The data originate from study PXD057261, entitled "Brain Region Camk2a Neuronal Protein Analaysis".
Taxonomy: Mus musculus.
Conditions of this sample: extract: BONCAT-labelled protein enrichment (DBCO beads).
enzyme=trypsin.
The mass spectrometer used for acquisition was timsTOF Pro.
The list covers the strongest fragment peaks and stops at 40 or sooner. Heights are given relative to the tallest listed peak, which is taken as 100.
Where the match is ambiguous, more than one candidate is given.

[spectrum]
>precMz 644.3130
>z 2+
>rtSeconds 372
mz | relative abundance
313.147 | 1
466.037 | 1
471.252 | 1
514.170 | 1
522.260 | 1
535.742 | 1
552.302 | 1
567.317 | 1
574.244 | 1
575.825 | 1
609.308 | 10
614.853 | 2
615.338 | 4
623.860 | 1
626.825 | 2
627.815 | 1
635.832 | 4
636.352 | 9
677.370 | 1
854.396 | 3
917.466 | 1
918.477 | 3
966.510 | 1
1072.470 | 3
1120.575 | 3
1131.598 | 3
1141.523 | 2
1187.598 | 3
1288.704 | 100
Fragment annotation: 917.466: y8, 1141.523: b11
Potential peptides:
1. APDSGAEVEREK	low